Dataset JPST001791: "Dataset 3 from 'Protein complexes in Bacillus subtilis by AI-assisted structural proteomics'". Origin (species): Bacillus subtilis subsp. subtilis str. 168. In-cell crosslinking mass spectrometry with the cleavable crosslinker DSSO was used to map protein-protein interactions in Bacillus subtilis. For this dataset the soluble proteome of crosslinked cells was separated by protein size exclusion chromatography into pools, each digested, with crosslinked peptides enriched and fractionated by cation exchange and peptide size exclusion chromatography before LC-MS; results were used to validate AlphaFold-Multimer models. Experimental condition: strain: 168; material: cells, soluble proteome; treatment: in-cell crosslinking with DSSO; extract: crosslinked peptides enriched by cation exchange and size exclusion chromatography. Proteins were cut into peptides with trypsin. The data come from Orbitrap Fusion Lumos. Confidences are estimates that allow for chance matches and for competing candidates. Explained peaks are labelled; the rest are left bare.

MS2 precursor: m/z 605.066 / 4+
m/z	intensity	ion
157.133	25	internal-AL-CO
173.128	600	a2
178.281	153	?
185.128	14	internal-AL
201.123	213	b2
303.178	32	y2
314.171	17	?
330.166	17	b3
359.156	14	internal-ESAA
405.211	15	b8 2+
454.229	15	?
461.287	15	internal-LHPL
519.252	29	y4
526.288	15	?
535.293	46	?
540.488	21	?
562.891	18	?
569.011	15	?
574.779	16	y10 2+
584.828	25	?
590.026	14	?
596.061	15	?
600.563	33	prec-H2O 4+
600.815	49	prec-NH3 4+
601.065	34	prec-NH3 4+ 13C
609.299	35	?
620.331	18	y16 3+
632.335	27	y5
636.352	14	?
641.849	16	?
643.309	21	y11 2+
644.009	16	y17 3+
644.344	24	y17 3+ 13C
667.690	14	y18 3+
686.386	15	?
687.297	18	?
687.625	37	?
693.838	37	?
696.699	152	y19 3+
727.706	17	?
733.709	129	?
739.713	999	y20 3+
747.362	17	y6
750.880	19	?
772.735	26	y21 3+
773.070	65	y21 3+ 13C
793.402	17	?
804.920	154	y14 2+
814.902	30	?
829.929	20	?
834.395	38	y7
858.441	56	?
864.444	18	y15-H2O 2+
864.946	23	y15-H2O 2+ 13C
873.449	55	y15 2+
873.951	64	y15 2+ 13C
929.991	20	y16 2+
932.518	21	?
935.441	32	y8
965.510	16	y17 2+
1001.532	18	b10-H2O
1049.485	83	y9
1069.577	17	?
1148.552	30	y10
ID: TVESAALHPLIHVNTSDLSEQR, 99%
Intensity explained: 78%
Backbone bonds with an ion: 17 of 21
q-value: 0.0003
Protein's organism: Bacillus subtilis
Precursor neutral mass: 2416.235 Da
Residues whose order the peaks leave open: P9-I11, S19-E20, Q21-R22